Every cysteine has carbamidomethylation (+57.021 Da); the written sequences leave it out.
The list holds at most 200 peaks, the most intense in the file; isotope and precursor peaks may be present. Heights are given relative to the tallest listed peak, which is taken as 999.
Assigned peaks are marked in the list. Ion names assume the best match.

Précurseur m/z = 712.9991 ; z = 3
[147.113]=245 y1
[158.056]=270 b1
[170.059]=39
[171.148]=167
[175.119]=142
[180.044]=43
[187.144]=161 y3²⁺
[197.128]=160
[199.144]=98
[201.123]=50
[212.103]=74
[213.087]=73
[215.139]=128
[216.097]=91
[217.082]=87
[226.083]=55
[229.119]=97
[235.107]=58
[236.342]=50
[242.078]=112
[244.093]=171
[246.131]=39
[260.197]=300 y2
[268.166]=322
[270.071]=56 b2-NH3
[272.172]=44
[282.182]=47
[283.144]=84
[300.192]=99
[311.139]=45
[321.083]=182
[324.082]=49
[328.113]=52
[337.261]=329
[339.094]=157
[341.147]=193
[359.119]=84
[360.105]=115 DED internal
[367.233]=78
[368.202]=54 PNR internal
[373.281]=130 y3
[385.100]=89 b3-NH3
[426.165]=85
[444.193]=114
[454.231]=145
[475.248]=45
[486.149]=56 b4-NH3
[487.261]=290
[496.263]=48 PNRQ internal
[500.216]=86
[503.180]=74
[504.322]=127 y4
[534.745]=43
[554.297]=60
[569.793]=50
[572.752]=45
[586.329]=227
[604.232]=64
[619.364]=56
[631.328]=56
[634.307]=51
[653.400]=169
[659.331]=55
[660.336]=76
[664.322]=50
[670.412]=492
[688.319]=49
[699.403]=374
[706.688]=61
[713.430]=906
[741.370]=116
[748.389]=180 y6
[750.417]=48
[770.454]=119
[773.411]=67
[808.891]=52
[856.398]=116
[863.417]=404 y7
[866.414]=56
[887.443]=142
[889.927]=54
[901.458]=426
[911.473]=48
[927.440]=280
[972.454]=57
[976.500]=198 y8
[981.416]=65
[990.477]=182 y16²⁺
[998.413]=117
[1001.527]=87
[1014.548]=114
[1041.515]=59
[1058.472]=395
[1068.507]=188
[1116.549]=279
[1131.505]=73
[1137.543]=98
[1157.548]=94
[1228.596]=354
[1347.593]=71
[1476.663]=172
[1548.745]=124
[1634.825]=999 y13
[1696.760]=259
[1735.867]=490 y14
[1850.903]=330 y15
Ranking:
- (+43.01)-NEDTPNRQYLDEDMLLK (fair)

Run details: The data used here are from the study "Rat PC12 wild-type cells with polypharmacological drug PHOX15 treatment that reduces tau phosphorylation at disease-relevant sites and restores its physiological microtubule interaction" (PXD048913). Species: Rattus norvegicus. The proteins were cleaved with trypsin. Recorded on Q Exactive.